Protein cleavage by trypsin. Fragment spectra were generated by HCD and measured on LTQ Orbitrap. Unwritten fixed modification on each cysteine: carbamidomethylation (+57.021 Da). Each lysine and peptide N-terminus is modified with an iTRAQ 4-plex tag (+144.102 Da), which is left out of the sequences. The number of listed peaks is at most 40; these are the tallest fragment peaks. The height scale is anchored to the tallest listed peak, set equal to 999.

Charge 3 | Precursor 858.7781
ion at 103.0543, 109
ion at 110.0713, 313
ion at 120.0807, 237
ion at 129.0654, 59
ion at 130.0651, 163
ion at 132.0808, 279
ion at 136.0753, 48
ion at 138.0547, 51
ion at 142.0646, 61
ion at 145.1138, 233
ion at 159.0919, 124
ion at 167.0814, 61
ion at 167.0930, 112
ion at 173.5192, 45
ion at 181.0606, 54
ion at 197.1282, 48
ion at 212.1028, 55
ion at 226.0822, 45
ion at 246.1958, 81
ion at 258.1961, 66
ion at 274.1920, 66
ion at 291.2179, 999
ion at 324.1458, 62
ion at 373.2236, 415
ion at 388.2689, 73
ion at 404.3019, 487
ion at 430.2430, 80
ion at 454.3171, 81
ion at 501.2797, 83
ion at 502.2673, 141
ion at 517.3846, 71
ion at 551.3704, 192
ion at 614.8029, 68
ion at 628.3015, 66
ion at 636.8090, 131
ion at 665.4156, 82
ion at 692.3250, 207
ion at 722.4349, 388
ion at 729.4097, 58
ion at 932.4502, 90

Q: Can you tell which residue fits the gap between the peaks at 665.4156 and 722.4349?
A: The observed gap, 57.0193, agrees with the residue mass of glycine (G), 57.0215.

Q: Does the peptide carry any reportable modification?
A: Yes. Reportable: deamidation on N2.

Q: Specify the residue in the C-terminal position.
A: Lysine, K.

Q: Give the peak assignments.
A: [(291.2179, "y1 +K"), (404.3019, "y2 +I"), (551.3704, "y3 +F"), (665.4156, "y4 +N"), (722.4349, "y5 +G"), (258.1961, "b1 +I"), (373.2236, "b2 +N(deam)"), (502.2673, "b3 +E"), (932.4502, "b7"), (628.3015, "b9++ +WH"), (692.3250, "b10++ +Q"), (274.1920, "y1-NH3"), (324.1458, "int(WH)"), (110.0713, "immonium H"), (120.0807, "immonium F"), (159.0919, "immonium W")]

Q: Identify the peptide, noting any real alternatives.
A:
1) IN(deam)ESTQNWHQLENIGNFIK, 0.98

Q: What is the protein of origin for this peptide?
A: Calponin-1 (CNN1, P51911), residues 75 to 93.

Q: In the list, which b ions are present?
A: b1, b2, b3, b7, b9 and b10.